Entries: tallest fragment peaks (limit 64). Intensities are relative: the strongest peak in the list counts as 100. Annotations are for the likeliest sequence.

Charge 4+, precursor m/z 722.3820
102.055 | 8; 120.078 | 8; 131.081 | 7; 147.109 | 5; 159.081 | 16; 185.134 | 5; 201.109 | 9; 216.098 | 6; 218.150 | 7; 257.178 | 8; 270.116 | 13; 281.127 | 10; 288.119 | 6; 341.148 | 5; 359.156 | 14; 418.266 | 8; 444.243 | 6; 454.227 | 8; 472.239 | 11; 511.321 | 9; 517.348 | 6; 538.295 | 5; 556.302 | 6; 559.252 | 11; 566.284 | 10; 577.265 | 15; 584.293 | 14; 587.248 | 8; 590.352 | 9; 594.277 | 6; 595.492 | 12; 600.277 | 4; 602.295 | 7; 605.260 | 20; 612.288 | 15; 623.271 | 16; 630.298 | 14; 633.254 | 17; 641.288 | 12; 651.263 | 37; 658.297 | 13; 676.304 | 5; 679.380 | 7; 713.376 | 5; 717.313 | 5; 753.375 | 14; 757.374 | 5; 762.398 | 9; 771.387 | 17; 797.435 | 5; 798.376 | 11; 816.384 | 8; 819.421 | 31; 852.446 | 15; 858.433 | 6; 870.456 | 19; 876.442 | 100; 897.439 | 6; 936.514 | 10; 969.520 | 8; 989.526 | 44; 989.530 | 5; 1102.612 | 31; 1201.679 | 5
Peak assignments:
mz,ion
218.15,y2 +AK
418.27,y4 +TV
590.35,y6 +TA
762.40,y8 +GD
819.42,y9 +G
876.44,y10 +G
989.53,y11 +I
1102.61,y12 +I
1201.68,y13 +V
288.12,b3 +GTE
359.16,b4 +A
472.24,b5 +L
771.39,b8 +LDA
870.46,b9 +V
969.52,b10 +V
858.43,y10-H2O
341.15,b4-H2O
454.23,b5-H2O
753.38,b8-H2O
852.45,b9-H2O
131.08,a2
444.24,a5
216.10,int. SQ
102.06,imm. E
Sequence: GTEALLDAVVASSQAGNTVIIGGGDTATVAK, probability 0.99
Molecular formula: C122H208N34O46 | Calculated monoisotopic mass: 2885.4982 Da | Explained intensity: 49% | Bond coverage: 15 of 30 | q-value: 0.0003 | Observed mass: 2885.499 Da | Residues the ladder does not order: G1-E3, L6-A8, A11-T18, G24-D25, T26-A27, T28-V29, A30-K31

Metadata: Protease for the digest: trypsin.